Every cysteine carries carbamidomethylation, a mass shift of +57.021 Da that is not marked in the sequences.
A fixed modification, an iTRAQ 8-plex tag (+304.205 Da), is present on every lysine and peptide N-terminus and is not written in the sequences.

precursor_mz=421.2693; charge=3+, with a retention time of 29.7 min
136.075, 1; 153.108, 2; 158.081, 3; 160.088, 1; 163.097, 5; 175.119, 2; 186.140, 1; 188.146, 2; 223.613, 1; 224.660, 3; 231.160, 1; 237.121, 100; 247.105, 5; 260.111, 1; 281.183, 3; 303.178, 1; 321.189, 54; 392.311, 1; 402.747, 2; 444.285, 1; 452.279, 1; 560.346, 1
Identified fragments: y1 +R (175.12), b1(2+) +R (231.16), b4(2+) +LTE (402.75), b5(2+) +V (452.28)
Putative peptide: RLTEVIAR, 0.90
Mods: only the fixed ones
Cleavages seen: 4 of 7
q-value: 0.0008
Protein match: Transmembrane protein 188 (C7M84_000008, A0A423TXQ7)
Organism: Penaeus vannamei

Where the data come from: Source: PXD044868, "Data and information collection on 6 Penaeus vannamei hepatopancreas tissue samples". Species of origin: Penaeus vannamei. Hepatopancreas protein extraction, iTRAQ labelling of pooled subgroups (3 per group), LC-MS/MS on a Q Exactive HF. Recorded for this sample: material: hepatopancreas; treatment: white spot syndrome virus infection; time: 12 h post infection. Digestion: trypsin. Instrument = Q Exactive HF.